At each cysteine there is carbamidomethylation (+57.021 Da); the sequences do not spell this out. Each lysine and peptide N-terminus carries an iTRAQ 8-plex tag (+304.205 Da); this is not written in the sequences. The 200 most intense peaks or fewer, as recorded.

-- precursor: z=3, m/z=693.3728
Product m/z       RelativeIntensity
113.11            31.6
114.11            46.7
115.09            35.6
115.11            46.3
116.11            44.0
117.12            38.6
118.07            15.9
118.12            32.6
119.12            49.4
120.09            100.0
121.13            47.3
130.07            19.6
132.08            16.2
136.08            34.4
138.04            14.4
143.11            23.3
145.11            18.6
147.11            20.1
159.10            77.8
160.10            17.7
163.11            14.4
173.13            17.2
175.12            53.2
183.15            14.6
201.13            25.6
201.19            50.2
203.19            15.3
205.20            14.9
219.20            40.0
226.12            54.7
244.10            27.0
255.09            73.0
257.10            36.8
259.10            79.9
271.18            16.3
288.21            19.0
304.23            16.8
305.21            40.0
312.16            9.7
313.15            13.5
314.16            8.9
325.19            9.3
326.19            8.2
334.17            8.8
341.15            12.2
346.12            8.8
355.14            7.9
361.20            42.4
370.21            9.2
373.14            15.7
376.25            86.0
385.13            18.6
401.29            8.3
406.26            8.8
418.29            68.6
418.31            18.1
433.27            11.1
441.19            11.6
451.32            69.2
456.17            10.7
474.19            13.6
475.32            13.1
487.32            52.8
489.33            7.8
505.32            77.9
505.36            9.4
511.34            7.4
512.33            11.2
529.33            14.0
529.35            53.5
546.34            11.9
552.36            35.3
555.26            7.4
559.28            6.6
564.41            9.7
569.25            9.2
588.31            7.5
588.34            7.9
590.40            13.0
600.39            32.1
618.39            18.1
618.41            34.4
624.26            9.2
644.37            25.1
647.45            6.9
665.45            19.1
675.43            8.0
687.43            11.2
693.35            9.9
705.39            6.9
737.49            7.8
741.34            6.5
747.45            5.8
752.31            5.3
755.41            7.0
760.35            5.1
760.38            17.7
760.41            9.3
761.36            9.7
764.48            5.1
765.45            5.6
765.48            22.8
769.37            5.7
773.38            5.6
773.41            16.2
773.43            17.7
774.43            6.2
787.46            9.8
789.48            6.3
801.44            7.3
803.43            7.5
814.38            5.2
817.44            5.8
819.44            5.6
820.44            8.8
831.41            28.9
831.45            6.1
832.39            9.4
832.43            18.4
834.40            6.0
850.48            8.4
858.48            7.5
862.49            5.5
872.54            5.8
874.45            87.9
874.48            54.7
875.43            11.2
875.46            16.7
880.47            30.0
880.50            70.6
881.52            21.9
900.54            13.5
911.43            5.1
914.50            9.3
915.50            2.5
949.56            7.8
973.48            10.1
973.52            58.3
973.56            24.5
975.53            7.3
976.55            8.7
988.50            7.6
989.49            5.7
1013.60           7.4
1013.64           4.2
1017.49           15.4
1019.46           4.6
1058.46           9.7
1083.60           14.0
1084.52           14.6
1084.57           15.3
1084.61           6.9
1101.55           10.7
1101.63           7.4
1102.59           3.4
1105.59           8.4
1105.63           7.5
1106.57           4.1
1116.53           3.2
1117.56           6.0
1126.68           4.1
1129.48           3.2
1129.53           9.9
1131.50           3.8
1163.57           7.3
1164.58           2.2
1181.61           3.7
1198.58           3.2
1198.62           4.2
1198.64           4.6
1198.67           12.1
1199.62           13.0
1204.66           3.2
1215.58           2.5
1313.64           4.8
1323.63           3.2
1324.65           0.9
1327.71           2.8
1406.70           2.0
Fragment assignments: 288.21 y2+ +IR; 401.29 y3+ +I; 529.35 y4+ +Q; 644.37 y5+ +D; 773.41 y6+ +E; 874.48 y7+ +T; 973.52 y8+ +V; 1198.64 y10+ +PQ; 1313.64 y11+ +D; 418.29 b1+ +L; 505.32 b2+ +S; 618.41 b3+ +I; 765.48 b4+ +F; 880.50 b5+ +D; 1105.63 b7+ +PQ; 1204.66 b8+ +V; 271.18 y2-NH3+; 512.33 y4-NH3+; 755.41 y6-H2O+; 1083.60 y9-H2O+; 1084.57 y9-NH3+; 1181.61 y10-NH3+; 487.32 b2-H2O+; 600.39 b3-H2O+; 862.49 b5-H2O+; 737.49 a4+; 346.12 int(TED); 305.21 intact tag; 113.11 reporter ion; 114.11 reporter ion; 115.11 reporter ion; 116.11 reporter ion; 117.12 reporter ion; 118.12 reporter ion; 119.12 reporter ion; 1084.61 y9-H2O+ isotope
Candidate: LSIFDPQVTEDQIIR
Certainty: high
Mods: only the fixed ones
Mass error: -19.1 ppm
Explained intensity: 31%
Cleavages seen: 12 of 14
Source protein: UDP-glucose 6-dehydrogenase (Ahy_A05g024206, A0A445D5C7)
Protein's organism: Arachis hypogaea
Observed mass: 2077.097 Da
Order not shown by the fragments: P6-Q7, I14-R15

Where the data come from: The biological source of the sample is Arachis hypogaea. Conditions of this sample: run type: fraction series; material: shell; extract: high-pH reversed-phase peptide fraction; itraq channels: mixed treatment conditions. Protease for the digest: trypsin. Instrument for these spectra: TripleTOF 5600.